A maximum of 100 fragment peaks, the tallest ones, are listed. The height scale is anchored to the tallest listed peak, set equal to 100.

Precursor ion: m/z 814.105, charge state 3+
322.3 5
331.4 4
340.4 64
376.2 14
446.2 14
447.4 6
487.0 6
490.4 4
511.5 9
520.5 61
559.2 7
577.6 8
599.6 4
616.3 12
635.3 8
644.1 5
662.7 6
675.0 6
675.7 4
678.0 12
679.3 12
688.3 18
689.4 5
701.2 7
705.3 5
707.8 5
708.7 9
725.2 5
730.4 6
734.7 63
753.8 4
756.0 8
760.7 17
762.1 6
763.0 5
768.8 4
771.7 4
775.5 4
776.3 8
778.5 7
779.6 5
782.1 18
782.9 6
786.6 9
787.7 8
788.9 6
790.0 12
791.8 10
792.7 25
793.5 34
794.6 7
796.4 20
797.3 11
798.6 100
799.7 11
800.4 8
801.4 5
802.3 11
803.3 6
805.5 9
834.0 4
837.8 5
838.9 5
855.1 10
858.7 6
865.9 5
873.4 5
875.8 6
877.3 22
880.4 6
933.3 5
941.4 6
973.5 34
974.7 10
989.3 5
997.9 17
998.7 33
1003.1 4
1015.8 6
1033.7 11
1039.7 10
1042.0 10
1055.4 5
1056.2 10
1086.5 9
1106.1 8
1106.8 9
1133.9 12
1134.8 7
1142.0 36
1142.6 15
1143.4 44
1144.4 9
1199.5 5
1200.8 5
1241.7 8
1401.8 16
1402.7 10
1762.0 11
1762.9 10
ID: [+229.1629]-TDLEK[+42.0106]DIISDTSGDFRK[+229.1629], 99%
Calculated monoisotopic mass: 2439.2899 Da | Matched intensity: 39% | Bond coverage: 12 of 16 | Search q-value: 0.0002 | Order taken from the database: T11-D14, F15-R16
Explained peaks:
340.4: y3(2+)
376.2: y1
446.2: b2
520.5: y7(2+)
559.2: b3
577.6: y8(2+)
635.3: b9-NH3(2+) or b9-H2O(2+)
678.0: y10(2+)
679.3: y3
688.3: b4
689.4: b4+i
701.2: b10(2+)
734.7: y11(2+)
786.6: b12-H2O(2+)
791.8: y12(2+)
877.3: y13(2+)
941.4: y14(2+)
973.5: b6
974.7: b6+i
997.9: y15(2+)
1039.7: y7
1055.4: y16(2+)
1086.5: b7
1199.5: b8
1241.7: y9
1401.8: b10
1402.7: b10+i
1762.0: b14
1762.9: b14+i

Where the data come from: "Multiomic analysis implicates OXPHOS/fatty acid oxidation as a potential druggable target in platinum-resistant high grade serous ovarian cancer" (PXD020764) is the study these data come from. The sample was sourced from Homo sapiens. Sample conditions: material: cells; health: high grade serous ovarian cancer; extract: acetyl-lysine peptide enrichment (acetylome); multiplexed conditions: cell line pairs (platinum-sensitive and resistant), carboplatin 8 h, 24 h or vehicle, plus bridge channel. Digestion was done with trypsin. The mass spectrometer used was Orbitrap Fusion, with CID as the fragmentation method. The fragment scans are low resolution (about ±0.5 m/z).